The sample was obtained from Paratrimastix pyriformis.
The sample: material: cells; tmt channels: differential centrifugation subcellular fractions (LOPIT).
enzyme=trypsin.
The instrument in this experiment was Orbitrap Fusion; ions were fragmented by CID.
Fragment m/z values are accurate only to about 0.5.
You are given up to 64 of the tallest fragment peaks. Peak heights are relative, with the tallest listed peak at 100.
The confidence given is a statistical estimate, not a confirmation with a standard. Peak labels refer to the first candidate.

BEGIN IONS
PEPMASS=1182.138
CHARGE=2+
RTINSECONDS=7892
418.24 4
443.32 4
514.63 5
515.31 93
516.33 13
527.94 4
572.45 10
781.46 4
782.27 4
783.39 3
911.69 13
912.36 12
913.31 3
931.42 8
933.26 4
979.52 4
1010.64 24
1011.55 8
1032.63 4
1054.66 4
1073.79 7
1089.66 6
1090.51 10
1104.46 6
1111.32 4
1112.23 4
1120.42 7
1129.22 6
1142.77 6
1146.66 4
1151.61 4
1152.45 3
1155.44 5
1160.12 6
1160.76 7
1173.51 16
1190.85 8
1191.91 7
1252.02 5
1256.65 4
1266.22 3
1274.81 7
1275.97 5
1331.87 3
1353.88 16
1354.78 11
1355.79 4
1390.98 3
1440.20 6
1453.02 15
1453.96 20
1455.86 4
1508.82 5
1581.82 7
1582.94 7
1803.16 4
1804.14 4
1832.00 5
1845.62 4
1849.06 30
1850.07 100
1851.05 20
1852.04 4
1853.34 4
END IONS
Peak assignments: [(515.31, "b3+"), (516.33, "b3+ 13C"), (572.45, "b4+"), (911.69, "b7+"), (1010.64, "b8+"), (1011.55, "b8+ 13C"), (1032.63, "y10+"), (1089.66, "y11+"), (1190.85, "y12+"), (1191.91, "y12+ 13C"), (1256.65, "b10-H2O+"), (1274.81, "b10+"), (1275.97, "b10+ 13C"), (1331.87, "b11+"), (1353.88, "y13+"), (1354.78, "y13+ 13C"), (1453.02, "y14+"), (1581.82, "y15+"), (1582.94, "y15+ 13C"), (1803.16, "b16+"), (1804.14, "b16+ 13C"), (1849.06, "y18+")]
Top candidate: [+229.1629]-IGDGPIEVYTGTGTLVGTVER
Confidence: 99%
Could also be: none found
Molecular formula: C101[13C]4H172N25[15N]O35
Monoisotopic mass: 2362.2583 Da
Intensity explained: 47%
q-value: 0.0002
Protein: Uncharacterized protein (PAPYR_3225, A0ABQ8UN28)
Location: 218-238
Taxon: Paratrimastix pyriformis
Measured neutral mass: 2362.261 Da
Residues the ladder does not order: I1-D3, P5-I6, T12-V16, G17-R21